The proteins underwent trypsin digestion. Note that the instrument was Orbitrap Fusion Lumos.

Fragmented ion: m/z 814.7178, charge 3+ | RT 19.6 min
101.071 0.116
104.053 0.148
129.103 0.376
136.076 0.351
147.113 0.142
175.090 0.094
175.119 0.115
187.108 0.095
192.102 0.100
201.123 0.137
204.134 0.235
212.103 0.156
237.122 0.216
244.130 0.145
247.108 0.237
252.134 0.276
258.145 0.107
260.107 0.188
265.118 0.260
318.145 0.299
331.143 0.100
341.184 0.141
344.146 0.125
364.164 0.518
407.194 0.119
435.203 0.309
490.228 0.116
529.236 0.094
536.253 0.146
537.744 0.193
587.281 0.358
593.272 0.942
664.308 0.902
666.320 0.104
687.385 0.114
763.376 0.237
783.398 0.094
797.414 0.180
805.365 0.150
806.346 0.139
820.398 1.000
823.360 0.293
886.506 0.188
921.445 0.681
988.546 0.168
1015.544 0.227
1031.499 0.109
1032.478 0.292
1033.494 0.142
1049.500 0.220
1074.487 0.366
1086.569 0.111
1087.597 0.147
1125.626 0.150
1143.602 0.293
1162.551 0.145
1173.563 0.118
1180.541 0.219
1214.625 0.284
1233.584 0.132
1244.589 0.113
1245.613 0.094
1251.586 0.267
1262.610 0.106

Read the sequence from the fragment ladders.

Charge 3+ and m/z 814.7178 put the neutral mass of the precursor at 2441.132 Da.

Reading the y ions from the C-terminus, with water plus a proton (19.018) as the start:
y1 147.113: +128.095 = K
y2 204.134: +57.021 = G
y3 364.164: +160.030 = C(+57.02)
y4 435.203: +71.039 = A
y5 536.253: +101.050 = T
y6 593.272: +57.019 = G
y7 664.308: +71.036 = A
y8 763.376: +99.068 = V
y9 820.398: +57.022 = G
y10 921.445: +101.047 = T
y11 1049.500: +128.055 = Q
y12 1180.541: +131.041 = M
y13 1251.586: +71.045 = A
Going from the last y ion to the whole peptide (MH+): 1190.55 = a gap that this step does not resolve

b ions in order from the N-terminus, measured from a proton (1.007):
b2 265.118: +264.111 = a gap that fits T + Y (order open)
b4 407.194: +142.076 = maybe A + A
b? 823.360: +416.166 = a gap that this step does not resolve
b? 1262.610: +439.250 = a gap that this step does not resolve

Given the precursor mass, the b ion at 823.360 and the y ion at 1251.586 break bonds that are 368.20 apart: a gap that this step does not resolve

Reading, N- to C-terminus: [gap 264.111][gap 142.076][gap 416.166][gap 368.20]AMQTGVAGTAC[Carbamidomethyl]GK (unresolved stretches are given as masses).

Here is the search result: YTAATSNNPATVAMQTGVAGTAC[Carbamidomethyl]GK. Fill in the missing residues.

264.111 = YT (calculated 264.111)
142.076 = AA (calculated 142.074)
416.166 = TSNN (calculated 416.166)
368.20 = PATV (calculated 368.206)
Its calculated mass is 2441.132 Da, and the precursor gives 2441.132.

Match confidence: 99%
Matched peaks: 101.071: Q immonium, 104.053: M immonium, 129.103: y1-H2O, 136.076: Y immonium, 147.113: y1, 187.108: y2-NH3, 201.123: int TV, 204.134: y2, 212.103: int NP, 237.122: a2, 244.130: int TAA, 247.108: b2-H2O, 258.145: int TGV, 260.107: int MQ, 265.118: b2, 318.145: b3-H2O, 331.143: int AMQ, 364.164: y3, 407.194: b4, 435.203: y4, 490.228: b5-H2O, 536.253: y5, 593.272: y6, 664.308: y7, 763.376: y8, 820.398: y9, 823.360: b8, 921.445: y10, 1031.499: y11-H2O, 1032.478: y11-NH3, 1049.500: y11, 1074.487: b11-H2O, 1173.563: b12-H2O, 1180.541: y12, 1233.584: y13-H2O, 1244.589: b13-H2O, 1251.586: y13, 1262.610: b13